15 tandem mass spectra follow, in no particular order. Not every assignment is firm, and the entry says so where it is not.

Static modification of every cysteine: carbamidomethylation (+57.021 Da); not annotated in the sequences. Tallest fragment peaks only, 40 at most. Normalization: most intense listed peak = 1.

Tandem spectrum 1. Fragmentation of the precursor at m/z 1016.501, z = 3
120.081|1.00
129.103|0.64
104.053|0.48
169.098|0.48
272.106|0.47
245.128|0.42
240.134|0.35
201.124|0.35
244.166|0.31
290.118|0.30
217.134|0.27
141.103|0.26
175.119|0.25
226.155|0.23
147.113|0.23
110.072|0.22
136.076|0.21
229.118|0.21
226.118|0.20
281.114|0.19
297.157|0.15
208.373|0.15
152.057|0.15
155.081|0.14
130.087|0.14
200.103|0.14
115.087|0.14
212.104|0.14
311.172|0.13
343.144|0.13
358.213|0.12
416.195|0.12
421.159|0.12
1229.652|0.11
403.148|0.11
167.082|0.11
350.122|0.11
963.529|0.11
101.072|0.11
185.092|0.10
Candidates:
1. ASMMAPFLSSPSSPEPAPVRPLT(+79.97)ENKPK isolated at M+1 | 25%
2. ASMMAPFLSSPSS(+79.97)PEPAPVRPLTENKPK isolated at M+1 | 20%
3. ASMMAPFLSSPS(+79.97)SPEPAPVRPLTENKPK isolated at M+1 | 10%
Fragment annotation (first sequence): y1 147.11, y2 244.17, b3 290.12, b4 421.16, y1-H2O 129.10, y1-NH3 130.09, y2-H2O 226.16, y18-H3PO4 2+ 963.53, b3-H2O 272.11, b4-H2O 403.15, SMM internal 350.12, PFL internal 358.21, Imm-M 104.05, Imm-F 120.08

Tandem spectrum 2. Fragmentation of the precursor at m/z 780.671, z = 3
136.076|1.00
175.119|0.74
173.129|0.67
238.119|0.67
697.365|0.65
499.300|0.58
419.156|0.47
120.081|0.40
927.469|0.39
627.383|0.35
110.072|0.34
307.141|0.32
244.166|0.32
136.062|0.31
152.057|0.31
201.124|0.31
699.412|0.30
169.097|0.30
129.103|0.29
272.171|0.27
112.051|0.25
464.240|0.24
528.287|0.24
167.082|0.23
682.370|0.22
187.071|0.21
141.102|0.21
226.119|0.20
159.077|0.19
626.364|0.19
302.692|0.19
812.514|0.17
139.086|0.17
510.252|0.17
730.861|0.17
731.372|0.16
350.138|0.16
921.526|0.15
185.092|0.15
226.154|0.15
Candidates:
1. S(+79.97)PAS(+79.97)PTDASSNTNHLTVPIGGR isolated at M+1 | 15%
2. S(+79.97)PASPTDAS(+79.97)SNTNHLTVPIGGR isolated at M+1 | 10%
3. S(+79.97)PASPT(+79.97)DASSNTNHLTVPIGGR isolated at M+1 | 5%
4. S(+79.97)PASPTDASS(+79.97)NTNHLTVPIGGR isolated at M+1 | 5%
Fragment annotation (first sequence): y1 175.12, y5 499.30, y7 699.41, y8 812.51, b2-H3PO4 167.08, b3-H3PO4 238.12, Imm-H 110.07

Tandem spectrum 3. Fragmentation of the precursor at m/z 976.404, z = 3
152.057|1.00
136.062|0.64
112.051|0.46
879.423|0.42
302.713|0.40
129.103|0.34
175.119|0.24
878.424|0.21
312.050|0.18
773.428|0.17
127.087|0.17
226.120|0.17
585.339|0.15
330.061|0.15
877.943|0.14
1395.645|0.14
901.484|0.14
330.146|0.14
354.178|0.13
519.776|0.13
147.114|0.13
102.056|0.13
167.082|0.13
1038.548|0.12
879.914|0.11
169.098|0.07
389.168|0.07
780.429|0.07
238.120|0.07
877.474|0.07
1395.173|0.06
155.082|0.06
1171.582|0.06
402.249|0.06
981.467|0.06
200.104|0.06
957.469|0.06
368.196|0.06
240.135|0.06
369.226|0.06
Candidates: no confident match

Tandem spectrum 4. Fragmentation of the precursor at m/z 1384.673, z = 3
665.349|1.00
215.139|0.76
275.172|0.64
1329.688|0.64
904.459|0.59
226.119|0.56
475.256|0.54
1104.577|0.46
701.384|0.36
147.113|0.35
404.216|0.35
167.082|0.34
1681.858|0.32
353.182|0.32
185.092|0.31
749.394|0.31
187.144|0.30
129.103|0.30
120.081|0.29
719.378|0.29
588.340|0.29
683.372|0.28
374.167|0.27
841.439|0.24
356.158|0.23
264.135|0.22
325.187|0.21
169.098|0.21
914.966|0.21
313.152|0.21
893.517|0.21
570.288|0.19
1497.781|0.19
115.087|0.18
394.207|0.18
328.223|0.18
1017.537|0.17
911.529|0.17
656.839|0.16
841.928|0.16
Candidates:
1. TLITGSQPLPS(+79.97)PLNASFNQGSMFPSPAPQSLGQMLAEGAK isolated at M+2 | 45%
2. TLITGSQPLPSPLNAS(+79.97)FNQGSMFPSPAPQSLGQMLAEGAK isolated at M+2 | 20%
3. TLITGSQPLPSPLNASFNQGS(+79.97)MFPSPAPQSLGQMLAEGAK isolated at M+2 | 15%
4. TLITGSQPLPS(+79.97)PLN(+0.98)ASFNQGSMFPSPAPQSLGQMLAEGAK isolated at M+1 | 5%
Fragment annotation (first sequence): y1 147.11, y3 275.17, y4 404.22, y5 475.26, y6 588.34, y7 719.38, y9 904.46, y10 1017.54, y11 1104.58, y13 1329.69, y13 2+ 665.35, y15 1497.78, y15 2+ 749.39, y17 1681.86, y17 2+ 841.44, y18 2+ 914.97, b2 215.14, b3 328.22, b7 701.38, b9 911.53, y1-H2O 129.10, y13-NH3 2+ 656.84, b7-H2O 683.37, b9-H2O 893.52, a2 187.14, PS-H2O internal 167.08, PA internal 169.10, PS internal 185.09, QP internal 226.12, SQP internal 313.15, PLN internal 325.19, PSPA internal 353.18, TGSQ internal 374.17, PAPQ internal 394.21, Imm-F 120.08

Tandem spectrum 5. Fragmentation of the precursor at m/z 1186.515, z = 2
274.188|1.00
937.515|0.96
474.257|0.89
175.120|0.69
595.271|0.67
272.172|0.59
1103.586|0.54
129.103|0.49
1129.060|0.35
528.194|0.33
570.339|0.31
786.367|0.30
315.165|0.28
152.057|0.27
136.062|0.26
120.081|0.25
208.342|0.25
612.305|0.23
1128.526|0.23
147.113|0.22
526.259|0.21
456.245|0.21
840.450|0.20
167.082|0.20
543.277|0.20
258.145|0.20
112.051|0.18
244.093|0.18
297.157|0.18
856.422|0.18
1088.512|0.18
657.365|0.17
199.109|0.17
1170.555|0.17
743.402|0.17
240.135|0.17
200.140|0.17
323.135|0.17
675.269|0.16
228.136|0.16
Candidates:
1. QSVDDFEGYGAPS(+79.97)PPPKEDVR isolated at M+2 | 85%
Fragment annotation: y1 175.12, y2 274.19, y6 743.40, y7 840.45, y8 937.52, b3 315.17, y10-H3PO4 1103.59, b3-H2O 297.16, b5-NH3 528.19, b6-NH3 675.27, Imm-F 120.08

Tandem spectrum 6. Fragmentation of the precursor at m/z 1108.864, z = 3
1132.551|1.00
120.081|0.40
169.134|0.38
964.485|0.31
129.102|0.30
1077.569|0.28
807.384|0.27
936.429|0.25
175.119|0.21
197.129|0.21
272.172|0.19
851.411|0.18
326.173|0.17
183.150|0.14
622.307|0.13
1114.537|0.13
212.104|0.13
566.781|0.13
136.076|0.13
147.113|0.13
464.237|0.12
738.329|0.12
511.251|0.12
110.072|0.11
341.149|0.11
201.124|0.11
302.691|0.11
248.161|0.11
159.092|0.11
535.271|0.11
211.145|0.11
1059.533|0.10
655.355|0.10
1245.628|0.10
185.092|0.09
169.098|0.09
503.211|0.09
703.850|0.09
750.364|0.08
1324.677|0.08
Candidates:
1. AT(+79.97)WGPNELLITTANDEASLIPVEGGASASETK isolated at M+2 | 90%
Fragment annotation: y1 147.11, y2 248.16, y4 464.24, y5 535.27, y6 622.31, y8 750.36, y9 807.38, y10 936.43, y12 1132.55, y12 2+ 566.78, y13 1245.63, y1-H2O 129.10, y12-H2O 1114.54, b7-H3PO4 738.33, b8-H3PO4 851.41, b9-H3PO4 964.49, b10-H3PO4 1077.57, PV-CO internal 169.13, IP-CO internal 183.15, PV internal 197.13, SL internal 201.12, IP internal 211.15, PN internal 212.10, PVE internal 326.17, PNE internal 341.15, PVEGGA internal 511.25, Imm-W 159.09

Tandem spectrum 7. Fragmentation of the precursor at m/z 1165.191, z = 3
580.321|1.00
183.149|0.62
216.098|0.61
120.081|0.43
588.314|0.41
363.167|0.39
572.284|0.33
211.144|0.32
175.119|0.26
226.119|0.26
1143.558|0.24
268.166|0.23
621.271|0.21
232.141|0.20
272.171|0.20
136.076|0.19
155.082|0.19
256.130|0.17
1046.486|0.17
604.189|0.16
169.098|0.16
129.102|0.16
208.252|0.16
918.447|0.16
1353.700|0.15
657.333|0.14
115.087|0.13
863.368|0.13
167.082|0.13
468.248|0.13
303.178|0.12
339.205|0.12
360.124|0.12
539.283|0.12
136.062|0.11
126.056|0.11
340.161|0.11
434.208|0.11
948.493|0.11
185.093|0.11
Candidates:
1. YGNADADRPPVNM(+15.99)DDFIPLGAEAPSTT(+79.97)PPNPR isolated at M+2 | 35%
2. YGNADADRPPVNM(+15.99)DDFIPLGAEAPS(+79.97)TTPPNPR isolated at M+2 | 15%
3. YGNADADRPPVNM(+15.99)DDFIPLGAEAPST(+79.97)TPPNPR isolated at M+2 | 10%
Fragment annotation (first sequence): y1 175.12, y2 272.17, y5 580.32, y9 1046.49, b8 863.37, y9-H3PO4 948.49, APS internal 256.13, PLG internal 268.17, PLGA internal 339.21, PLGAE internal 468.25, PLGAEA internal 539.28, Imm-F 120.08, Imm-Y 136.08

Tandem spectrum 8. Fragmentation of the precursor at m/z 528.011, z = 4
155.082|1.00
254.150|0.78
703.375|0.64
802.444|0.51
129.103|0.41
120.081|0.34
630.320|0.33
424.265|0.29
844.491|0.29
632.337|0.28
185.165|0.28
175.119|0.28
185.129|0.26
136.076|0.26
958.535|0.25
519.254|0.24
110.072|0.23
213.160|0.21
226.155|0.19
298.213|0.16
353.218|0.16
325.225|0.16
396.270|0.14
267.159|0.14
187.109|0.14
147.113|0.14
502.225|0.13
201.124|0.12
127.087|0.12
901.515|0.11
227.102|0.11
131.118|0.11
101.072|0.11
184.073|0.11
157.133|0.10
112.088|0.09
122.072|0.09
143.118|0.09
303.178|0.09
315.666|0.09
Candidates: unassigned

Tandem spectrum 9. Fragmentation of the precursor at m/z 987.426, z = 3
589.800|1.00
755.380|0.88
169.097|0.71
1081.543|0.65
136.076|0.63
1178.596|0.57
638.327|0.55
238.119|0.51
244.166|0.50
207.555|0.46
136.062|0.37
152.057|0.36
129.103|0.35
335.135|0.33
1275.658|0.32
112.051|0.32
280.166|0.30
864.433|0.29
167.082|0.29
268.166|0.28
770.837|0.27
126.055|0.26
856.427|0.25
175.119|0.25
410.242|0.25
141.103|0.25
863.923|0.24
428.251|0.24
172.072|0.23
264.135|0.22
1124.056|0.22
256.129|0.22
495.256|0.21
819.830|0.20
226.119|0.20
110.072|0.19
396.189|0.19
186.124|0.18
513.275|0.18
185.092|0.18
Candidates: no confident match

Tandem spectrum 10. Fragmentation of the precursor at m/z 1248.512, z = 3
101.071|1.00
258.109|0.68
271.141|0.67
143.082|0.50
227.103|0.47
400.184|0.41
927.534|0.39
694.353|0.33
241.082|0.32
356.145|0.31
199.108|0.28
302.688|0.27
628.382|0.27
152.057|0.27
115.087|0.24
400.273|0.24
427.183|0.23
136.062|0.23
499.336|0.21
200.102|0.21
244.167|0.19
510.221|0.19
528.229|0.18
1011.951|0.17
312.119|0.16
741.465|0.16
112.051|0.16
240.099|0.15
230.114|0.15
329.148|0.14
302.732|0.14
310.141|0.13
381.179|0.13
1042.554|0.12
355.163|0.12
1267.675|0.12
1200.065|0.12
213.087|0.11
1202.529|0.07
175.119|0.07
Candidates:
1. AAQEPTPEEAT(+79.97)PEATPDSDEDDAAT(+79.97)DGEIEVRPK isolated at M+2 | 15%
2. AAQEPTPEEAT(+79.97)PEAT(+79.97)PDSDEDDAATDGEIEVRPK isolated at M+2 | 15%
3. AAQEPTPEEATPEAT(+79.97)PDSDEDDAAT(+79.97)DGEIEVRPK isolated at M+2 | 10%
4. AAQEPT(+79.97)PEEAT(+79.97)PEATPDSDEDDAATDGEIEVRPK isolated at M+2 | 10%
Fragment annotation (first sequence): y2 244.17, y3 400.27, y4 499.34, y5 628.38, y6 741.47, y8 927.53, y9 1042.55, b2 143.08, b3 271.14, b4 400.18, y12-H3PO4 1267.68, a2 115.09, DAA internal 258.11, AQE internal 329.15, QEP internal 355.16, PEE internal 356.15, PEEA internal 427.18, Imm-Q 101.07

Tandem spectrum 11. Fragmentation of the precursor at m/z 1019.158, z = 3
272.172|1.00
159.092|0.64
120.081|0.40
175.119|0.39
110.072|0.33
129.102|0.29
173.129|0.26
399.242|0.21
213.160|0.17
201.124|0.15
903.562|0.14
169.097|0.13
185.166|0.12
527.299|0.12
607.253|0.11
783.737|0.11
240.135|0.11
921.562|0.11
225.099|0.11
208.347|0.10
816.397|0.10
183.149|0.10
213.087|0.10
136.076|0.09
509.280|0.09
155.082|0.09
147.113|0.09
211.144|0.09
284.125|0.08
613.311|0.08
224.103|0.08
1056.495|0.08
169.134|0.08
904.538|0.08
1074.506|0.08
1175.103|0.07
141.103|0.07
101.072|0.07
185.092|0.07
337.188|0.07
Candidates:
1. LSGAFHSMAATPGSIPTSDHS(+79.97)PAILPGTPR isolated at M+2 | 45%
2. LSGAFHSMAATPGSIPTS(+79.97)DHSPAILPGTPR isolated at M+2 | 5%
Fragment annotation (first sequence): y1 175.12, y2 272.17, y5 527.30, y9 921.56, b2 201.12, b6 613.31, b11 1074.51, y5-H2O 509.28, y9-NH3 904.54, b3-H2O 240.14, b11-H2O 1056.50, a2 173.13, PA-CO internal 141.10, PG internal 155.08, PA internal 169.10, IP-CO internal 183.15, IP internal 211.14, HS internal 225.10, Imm-H 110.07, Imm-F 120.08

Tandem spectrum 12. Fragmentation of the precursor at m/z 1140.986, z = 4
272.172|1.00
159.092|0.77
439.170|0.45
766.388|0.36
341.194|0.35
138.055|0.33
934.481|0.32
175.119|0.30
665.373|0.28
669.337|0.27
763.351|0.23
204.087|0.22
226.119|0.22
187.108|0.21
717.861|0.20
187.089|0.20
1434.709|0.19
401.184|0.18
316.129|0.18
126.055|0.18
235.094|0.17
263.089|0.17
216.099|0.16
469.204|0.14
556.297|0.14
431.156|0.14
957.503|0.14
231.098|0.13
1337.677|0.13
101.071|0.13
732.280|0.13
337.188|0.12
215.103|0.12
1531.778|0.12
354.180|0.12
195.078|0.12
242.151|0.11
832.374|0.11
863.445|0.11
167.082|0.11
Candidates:
1. DVWEDSPESLQLQTEVSTPQQDEEQTEEATAES(+79.97)PQVS(+79.97)PR isolated at M+1 | 35%
2. DVWEDSPES(+79.97)LQLQTEVSTPQQDEEQTEEATAESPQVS(+79.97)PR isolated at M+1 | 10%
3. DVWEDSPESLQLQTEVST(+79.97)PQQDEEQTEEATAESPQVS(+79.97)PR isolated at M+1 | 5%
Fragment annotation (first sequence): y1 175.12, y2 272.17, y3 439.17, y6 763.35, b2 215.10, b3 401.18, b6 732.28, y3-H3PO4 341.19, y6-H3PO4 665.37, y7-H3PO4 832.37, a2 187.11, PQ internal 226.12, TE internal 231.10, LQ internal 242.15, WE internal 316.13, PQQ internal 354.18, WED internal 431.16, PQQD internal 469.20, Imm-Q 101.07, Imm-W 159.09

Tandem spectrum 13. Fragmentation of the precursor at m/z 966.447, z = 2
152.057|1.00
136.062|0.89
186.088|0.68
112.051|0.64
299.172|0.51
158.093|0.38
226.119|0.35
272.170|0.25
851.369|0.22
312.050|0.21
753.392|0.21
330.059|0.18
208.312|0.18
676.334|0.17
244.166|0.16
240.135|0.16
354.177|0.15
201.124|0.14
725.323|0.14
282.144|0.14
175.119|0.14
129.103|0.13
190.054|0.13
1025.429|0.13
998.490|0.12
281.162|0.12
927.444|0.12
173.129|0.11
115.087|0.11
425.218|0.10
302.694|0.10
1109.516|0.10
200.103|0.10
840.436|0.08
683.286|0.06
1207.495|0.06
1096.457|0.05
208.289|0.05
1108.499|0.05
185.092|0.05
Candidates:
1. NAIPSPQQASSPAGSQS(+79.97)PK | 85%
2. NAIPSPQQASSPAGS(+79.97)QSPK | 15%
Fragment annotation (first sequence): y2 244.17, y6 683.29, y8 851.37, y10 1025.43, y11 1096.46, y14 2+ 725.32, b2 186.09, b3 299.17, y1-H2O 129.10, y8-H3PO4 753.39, y10-H3PO4 927.44, y11-H3PO4 998.49, y12-NH3 1207.50, y14-H3PO4 2+ 676.33, b3-H2O 281.16, b3-NH3 282.14, a2 158.09, PAG internal 226.12, PQQ internal 354.18, PQQA internal 425.22

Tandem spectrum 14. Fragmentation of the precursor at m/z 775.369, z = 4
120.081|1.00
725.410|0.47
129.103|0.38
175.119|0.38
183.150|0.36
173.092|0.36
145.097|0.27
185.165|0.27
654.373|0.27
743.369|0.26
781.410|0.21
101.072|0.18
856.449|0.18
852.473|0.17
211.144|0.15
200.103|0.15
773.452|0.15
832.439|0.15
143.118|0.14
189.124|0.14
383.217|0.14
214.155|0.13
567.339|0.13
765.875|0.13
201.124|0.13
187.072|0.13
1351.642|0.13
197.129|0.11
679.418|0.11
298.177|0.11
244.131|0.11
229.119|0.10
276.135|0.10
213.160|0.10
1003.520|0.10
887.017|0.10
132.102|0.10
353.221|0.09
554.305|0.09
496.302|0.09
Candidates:
1. TAAQFSVS(+79.97)PSTFQSPISSSSFM(+15.99)ASALAHR isolated at M+2 | 30%
2. TAAQFSVSPSTFQS(+79.97)PISSSSFM(+15.99)ASALAHR isolated at M+2 | 25%
3. TAAQFS(+79.97)VSPSTFQSPISSSSFM(+15.99)ASALAHR isolated at M+2 | 10%
4. TAAQFSVSPS(+79.97)TFQSPISSSSFM(+15.99)ASALAHR isolated at M+2 | 5%
Fragment annotation (first sequence): y1 175.12, y3 383.22, y4 496.30, y5 567.34, y6 654.37, y7 725.41, b2 173.09, b3 244.13, a2 145.10, PI-CO internal 183.15, AQ internal 200.10, IS internal 201.12, PI internal 211.14, QF internal 276.14, SPI internal 298.18, Imm-Q 101.07, Imm-F 120.08

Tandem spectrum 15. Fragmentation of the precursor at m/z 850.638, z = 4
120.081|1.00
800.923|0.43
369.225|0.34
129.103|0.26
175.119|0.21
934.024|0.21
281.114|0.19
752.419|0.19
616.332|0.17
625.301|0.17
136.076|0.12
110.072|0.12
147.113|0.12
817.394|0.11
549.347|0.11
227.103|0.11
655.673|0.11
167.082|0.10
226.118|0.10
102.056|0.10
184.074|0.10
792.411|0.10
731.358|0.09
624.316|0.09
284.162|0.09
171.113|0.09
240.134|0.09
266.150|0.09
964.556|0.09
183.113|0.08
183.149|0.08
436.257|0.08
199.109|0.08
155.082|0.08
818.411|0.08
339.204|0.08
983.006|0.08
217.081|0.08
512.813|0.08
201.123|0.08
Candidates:
1. RAPAVSHATNQNYAS(+79.97)PTESEFSELDGPESVK isolated at M+1 | 30%
2. RAPAVSHATNQNY(+79.97)ASPTESEFSELDGPESVK isolated at M+1 | 10%
3. RAPAVSHATNQNYASPTESEFS(+79.97)ELDGPESVK isolated at M+1 | 10%
4. RAPAVSHATNQNYASPTES(+79.97)EFSELDGPESVK isolated at M+1 | 5%
Fragment annotation (first sequence): y1 147.11, y6 616.33, y7 731.36, b12 2+ 624.32, y1-H2O 129.10, APA internal 240.13, APAV internal 339.20, Imm-E 102.06, Imm-H 110.07, Imm-F 120.08, Imm-Y 136.08

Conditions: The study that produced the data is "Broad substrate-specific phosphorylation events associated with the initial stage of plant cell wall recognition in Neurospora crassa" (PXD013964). This one is from Neurospora crassa. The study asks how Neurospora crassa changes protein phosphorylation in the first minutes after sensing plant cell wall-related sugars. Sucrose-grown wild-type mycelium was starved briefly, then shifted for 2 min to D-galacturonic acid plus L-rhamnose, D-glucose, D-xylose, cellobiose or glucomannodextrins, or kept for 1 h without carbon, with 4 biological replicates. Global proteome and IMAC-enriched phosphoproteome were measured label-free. Proteolysis: trypsin. The instrument in this experiment was Q Exactive.